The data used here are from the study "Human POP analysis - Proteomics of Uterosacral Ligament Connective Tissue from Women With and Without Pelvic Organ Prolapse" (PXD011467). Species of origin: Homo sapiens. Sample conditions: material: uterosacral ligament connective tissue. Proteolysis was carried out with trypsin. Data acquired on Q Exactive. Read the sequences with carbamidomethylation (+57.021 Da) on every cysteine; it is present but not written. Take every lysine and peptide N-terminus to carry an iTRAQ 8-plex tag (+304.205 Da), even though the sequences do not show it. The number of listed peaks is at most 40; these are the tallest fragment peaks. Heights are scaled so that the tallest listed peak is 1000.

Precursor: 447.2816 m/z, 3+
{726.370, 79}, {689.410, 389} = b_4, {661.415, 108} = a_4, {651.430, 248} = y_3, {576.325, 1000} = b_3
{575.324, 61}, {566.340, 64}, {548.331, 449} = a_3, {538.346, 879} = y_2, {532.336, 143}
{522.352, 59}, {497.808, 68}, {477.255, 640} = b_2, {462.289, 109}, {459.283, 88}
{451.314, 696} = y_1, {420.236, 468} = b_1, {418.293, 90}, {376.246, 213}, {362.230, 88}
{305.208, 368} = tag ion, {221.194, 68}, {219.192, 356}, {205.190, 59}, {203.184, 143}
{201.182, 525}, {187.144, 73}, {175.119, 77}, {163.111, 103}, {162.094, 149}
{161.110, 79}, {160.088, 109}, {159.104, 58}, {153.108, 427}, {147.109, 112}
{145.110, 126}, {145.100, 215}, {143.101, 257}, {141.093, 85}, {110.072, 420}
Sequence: N[Deamidated]GVILSK (0.99)
Modifications: deamidation on N1
Elemental formula: C46[13C]14H106N14[15N]2O17
Intensity explained: 54%
Bond coverage: 6 of 6
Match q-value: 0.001
Source protein: Transgelin (TAGLN, Q01995)